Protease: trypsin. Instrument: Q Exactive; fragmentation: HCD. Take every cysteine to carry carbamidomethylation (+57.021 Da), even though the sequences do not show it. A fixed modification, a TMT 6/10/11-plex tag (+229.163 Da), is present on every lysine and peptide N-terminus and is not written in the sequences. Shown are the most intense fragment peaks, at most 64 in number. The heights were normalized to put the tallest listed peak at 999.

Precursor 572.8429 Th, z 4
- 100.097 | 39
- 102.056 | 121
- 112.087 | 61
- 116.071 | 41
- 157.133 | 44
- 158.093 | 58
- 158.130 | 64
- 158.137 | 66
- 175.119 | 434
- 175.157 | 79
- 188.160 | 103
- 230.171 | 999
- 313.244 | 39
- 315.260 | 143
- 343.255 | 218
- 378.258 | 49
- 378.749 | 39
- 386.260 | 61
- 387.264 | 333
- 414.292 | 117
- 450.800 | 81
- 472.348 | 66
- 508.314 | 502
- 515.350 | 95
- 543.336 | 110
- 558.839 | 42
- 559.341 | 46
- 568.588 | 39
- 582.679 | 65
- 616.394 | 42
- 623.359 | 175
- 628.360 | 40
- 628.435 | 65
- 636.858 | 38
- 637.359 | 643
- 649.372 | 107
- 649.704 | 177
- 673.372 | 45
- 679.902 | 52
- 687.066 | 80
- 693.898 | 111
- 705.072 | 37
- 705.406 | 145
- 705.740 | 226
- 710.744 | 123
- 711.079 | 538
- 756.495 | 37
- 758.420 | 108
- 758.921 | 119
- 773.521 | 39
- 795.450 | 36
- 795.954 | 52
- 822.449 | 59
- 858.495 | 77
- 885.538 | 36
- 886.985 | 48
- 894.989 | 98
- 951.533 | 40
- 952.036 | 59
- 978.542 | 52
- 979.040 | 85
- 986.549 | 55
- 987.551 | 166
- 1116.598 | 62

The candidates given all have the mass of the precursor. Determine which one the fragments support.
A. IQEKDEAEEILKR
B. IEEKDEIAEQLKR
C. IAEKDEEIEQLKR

C, which is IAEKDEEIEQLKR. How many b and y ions match? 6 for A, 9 for B and 14 for C.

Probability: 99%
Peak annotations: imm(E) (102.056); imm(R-NH3) (112.087); y1-NH3 (158.093); y1 (175.119); whole tag (230.171); a1 (315.260); b1 (343.255); y4-NH3++ (378.749); y4++ (387.264); b2 (414.292); b4++ (450.800); b5++ (508.314); y2-NH3 (515.350); b3 (543.336); precursor-NH3++++ (568.588); y10+++ (582.679); y3-NH3 (628.435); b7++ (637.359); y12+++ (649.372); y12+++ 13C (649.704); internal AEKD (673.372); b8++ (693.898); y4-NH3 (756.495); b9++ (758.420); b9++ 13C (758.921); y4 (773.521); b10++ (822.449); y5-NH3 (885.538)